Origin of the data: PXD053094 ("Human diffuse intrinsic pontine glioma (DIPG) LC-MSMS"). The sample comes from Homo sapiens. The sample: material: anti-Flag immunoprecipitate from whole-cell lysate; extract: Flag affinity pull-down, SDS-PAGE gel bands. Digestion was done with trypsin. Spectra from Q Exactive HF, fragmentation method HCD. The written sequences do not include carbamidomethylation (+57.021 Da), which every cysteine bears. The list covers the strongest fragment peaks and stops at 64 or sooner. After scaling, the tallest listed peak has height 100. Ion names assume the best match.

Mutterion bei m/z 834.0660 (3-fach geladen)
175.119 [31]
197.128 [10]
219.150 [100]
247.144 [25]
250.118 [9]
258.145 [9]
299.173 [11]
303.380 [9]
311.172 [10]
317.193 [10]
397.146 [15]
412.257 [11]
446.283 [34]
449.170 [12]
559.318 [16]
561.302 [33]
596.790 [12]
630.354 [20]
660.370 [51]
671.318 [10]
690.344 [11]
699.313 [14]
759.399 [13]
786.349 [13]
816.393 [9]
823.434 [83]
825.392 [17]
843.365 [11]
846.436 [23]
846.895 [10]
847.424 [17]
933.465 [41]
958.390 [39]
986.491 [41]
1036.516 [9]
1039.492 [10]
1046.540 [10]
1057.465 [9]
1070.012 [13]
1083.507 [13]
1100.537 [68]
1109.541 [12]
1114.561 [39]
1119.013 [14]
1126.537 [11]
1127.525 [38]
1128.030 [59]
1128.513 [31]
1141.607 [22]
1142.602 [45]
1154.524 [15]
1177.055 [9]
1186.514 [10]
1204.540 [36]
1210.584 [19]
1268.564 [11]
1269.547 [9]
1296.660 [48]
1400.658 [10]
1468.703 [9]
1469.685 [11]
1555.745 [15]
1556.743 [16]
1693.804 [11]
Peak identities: y_1 at 175.119, y_5 at 561.302, y_6 at 660.370, y_7 at 823.434, y_8 at 986.491, y_9 at 1100.537, y_11 at 1296.660, y_13 at 1468.703, y_14 at 1555.745, y_15^2 at 846.895, y_19^2 at 1070.012, y_20^2 at 1127.525, y_21^2 at 1177.055, b_2 at 247.144, b_11 at 1204.540, b_13 at 1400.658, y_9-NH3 at 1083.507, y_20-NH3^2 at 1119.013, b_11-H2O at 1186.514, b_21-H2O^2 at 1154.524, a_2 at 219.150, internal-PV at 197.128, internal-PVN at 311.172, internal-HSGD at 397.146, internal-DGLM(+31.99) at 449.170, y_20^2 iso1 at 1128.030, y_14 iso1 at 1556.743
First choice: FVDGLM(+31.99)IHSGDPVNYYVDTAVR
Chance of being right: 85%
Close rivals: anything else, 15%
Modified residues: dioxidation on M6; Chemical formula: C111H166N28O36S; Calculated monoisotopic mass: 2499.1740 Da; Error: +0.9 ppm; Backbone bonds with an ion: 13 of 21; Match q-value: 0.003; Protein: Small ribosomal subunit protein uS3 (RPS3, P23396); Residues: 152-173; Neutral mass: 2499.176 Da; Stretches of unproven order: G4-I7, G10-D11, P12-V13, D18-V21